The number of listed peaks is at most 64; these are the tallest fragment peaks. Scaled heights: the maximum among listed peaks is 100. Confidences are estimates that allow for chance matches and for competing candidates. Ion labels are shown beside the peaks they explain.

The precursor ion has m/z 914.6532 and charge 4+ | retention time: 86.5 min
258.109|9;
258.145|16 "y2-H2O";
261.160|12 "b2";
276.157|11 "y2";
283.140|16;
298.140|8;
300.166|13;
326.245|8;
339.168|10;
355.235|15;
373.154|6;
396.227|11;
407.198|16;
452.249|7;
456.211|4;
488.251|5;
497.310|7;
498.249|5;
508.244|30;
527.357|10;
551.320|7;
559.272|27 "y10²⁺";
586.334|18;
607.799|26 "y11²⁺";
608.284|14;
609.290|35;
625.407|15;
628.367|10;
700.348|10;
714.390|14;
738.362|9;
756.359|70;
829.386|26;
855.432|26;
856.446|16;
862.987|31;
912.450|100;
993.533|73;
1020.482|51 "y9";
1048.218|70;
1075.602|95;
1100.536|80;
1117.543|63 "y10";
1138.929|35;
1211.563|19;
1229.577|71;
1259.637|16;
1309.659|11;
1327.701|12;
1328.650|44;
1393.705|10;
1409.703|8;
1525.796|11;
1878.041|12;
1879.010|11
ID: LFPDTSFQEDEDYRDFEYSGPPPSAMMNLEK 0.60
Observed mass: 3654.584 Da

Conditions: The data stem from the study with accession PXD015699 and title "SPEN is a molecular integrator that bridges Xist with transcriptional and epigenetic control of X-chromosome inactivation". Source organism: Mus musculus. Sample details: material: nuclear extract; extract: GFP-trap immunoprecipitate. Protease for the digest: trypsin. Which instrument and fragmentation? Q Exactive HF-X and HCD.